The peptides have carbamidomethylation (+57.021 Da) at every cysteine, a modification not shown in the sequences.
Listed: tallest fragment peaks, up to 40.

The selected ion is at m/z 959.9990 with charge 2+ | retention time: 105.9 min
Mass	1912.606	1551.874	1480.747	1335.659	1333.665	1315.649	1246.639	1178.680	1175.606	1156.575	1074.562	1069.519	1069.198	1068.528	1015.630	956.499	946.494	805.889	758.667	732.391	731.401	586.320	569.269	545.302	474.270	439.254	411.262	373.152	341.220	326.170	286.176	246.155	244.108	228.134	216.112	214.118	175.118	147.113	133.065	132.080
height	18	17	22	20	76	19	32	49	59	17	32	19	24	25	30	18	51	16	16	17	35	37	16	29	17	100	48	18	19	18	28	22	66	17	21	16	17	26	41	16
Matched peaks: 175.118 = y1; 246.155 = y2; 326.170 = b3; 411.262 = a4; 439.254 = b4; 474.270 = y4; 545.302 = y5; 586.320 = b5; 731.401 = y7; 946.494 = y9; 1074.562 = y10; 1175.606 = y11; 1246.639 = y12; 1315.649 = y13-H2O; 1333.665 = y13; 1480.747 = y14
Proposed peptides:
1) [Gln->pyro-Glu]-QTLLFSATQSQSVADLAR (0.99)
Modifications: cyclisation to pyroglutamate on the N-terminus | Chemical formula: C83H135N23O29 | Error: +2.0 ppm | Intensity explained: 52% | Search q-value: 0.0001 | Source protein: ATP-dependent RNA helicase HCA4 (HCA4, P20448) | Protein positions: 220-237 | Neutral mass: 1917.983 Da | Residues the ladder does not order: Q1-L3, S10-Q11, S12-V13, D15-L16

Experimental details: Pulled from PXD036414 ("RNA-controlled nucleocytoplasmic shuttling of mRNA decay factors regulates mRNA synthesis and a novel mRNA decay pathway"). The sample comes from Saccharomyces cerevisiae. The sample: treatment: anti-FLAG pull-down (bait Xrn1-FLAG); extract: SDS-PAGE in-gel tryptic digest. The sample was digested using trypsin. These are HCD spectra acquired on Q Exactive.